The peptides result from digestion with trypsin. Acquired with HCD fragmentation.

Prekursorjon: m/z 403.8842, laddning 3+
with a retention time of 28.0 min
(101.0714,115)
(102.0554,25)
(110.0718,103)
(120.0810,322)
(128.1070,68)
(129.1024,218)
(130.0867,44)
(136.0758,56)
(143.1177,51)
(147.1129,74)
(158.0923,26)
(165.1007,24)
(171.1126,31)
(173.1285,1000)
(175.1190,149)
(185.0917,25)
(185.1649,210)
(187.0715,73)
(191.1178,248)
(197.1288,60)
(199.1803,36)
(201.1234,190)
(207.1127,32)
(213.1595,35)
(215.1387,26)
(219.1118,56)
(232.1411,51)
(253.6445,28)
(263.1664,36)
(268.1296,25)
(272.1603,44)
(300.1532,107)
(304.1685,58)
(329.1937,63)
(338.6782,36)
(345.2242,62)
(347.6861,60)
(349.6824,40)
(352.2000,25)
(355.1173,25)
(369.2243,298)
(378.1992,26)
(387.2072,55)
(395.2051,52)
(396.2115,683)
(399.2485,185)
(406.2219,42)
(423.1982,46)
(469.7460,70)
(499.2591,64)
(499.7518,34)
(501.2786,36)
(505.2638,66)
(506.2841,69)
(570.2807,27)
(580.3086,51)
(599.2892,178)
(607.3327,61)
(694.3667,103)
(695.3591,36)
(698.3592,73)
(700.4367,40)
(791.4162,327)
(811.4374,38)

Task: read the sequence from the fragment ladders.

The 3+ precursor at m/z 403.8842 corresponds to a neutral mass of 1208.631 Da.

The y series goes from the C-terminus, and its starting value is water plus a proton (19.018):
y1 175.1190: +156.1012 = R
y3 369.2243: +194.1053 = a gap consistent with P + P
y4 506.2841: +137.0598 = H
y5 607.3327: +101.0486 = T
y6 694.3667: +87.0340 = S
y7 791.4162: +97.0495 = P
From the last y ion to the whole peptide (MH+): 418.22 = residues left unassigned

b ladder (N-terminus first), start = proton (1.007):
b2 201.1234: +200.1161 = a gap (could be L/I + S, or T + V, in either order)
b3 272.1603: +71.0369 = A

Given the precursor mass, the b ion at 272.1603 and the y ion at 791.4162 break bonds that are 147.07 apart: F

These singly charged ions give only part of the sequence: (200.1161 Da)AFPSTH(194.1053 Da)R.

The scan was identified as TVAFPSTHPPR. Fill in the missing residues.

- TV: calculated 200.116, observed 200.1161
- PP: calculated 194.106, observed 194.1053
Peptide mass: 1208.630 Da (calculated).

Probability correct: 99%
Fragment assignments: 175.12 y1; 369.22 y3; 506.28 y4; 253.64 y4 2+; 607.33 y5; 304.17 y5 2+; 694.37 y6; 347.69 y6 2+; 791.42 y7; 396.21 y7 2+; 505.26 y9 2+; 201.12 b2; 272.16 b3; 158.09 y1-NH3; 352.20 y3-NH3; 338.68 y6-H2O 2+; 387.21 y7-H2O 2+; 173.13 a2; 143.12 int(VA-CO); 171.11 int(VA); 185.09 int(PS); 191.12 int(AF-CO); 219.11 int(AF); 423.20 int(PSTH); 110.07 Imm-H; 120.08 Imm-F